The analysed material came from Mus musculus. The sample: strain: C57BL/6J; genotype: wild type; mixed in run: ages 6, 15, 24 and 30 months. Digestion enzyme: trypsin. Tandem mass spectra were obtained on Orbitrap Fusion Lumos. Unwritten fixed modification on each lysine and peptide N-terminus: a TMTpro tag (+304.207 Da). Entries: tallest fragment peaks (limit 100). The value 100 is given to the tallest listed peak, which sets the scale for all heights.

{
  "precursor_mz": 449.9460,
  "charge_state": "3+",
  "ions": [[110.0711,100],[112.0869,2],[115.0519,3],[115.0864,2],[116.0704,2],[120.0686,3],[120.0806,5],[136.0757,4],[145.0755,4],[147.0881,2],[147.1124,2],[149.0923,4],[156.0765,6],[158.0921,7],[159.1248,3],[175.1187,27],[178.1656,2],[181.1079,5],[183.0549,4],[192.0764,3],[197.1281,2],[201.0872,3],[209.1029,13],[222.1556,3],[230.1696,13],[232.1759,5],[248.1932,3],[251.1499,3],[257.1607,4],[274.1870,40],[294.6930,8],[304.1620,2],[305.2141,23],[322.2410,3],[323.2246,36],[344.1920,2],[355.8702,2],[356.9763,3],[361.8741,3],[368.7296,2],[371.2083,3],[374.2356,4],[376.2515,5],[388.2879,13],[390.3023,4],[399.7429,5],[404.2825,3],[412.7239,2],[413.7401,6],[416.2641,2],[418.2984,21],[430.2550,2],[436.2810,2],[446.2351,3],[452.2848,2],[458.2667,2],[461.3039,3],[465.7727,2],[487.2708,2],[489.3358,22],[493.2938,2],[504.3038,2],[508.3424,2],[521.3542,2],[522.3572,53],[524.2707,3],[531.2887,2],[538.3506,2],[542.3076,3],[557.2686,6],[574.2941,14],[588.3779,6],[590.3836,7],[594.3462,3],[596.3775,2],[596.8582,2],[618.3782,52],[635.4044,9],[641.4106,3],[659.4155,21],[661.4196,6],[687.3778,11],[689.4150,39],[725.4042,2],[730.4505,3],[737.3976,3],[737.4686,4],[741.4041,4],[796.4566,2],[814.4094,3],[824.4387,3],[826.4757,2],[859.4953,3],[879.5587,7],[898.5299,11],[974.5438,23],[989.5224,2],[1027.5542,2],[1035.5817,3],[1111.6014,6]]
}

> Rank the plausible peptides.
LAEAHAK, 95%

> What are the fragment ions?
y2 522.3572, y3 659.4155, y4 730.4505, y5 859.4953, y5++ 430.2550, y6++ 465.7727, b1 418.2984, b2 489.3358, b3 618.3782, b4 689.4150, b5 826.4757, b5++ 413.7401, a1 390.3023, a3 590.3836, a4 661.4196, internal AH-CO 181.1079, internal AE 201.0872, internal AH 209.1029, imm(H) 110.0711, tag ion 305.2141

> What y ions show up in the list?
y2, y3, y4, y5 and y6.

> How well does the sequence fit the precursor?
We calculate m/z 449.9462, so the error is -0.4 ppm.

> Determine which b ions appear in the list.
b1, b2, b3, b4 and b5.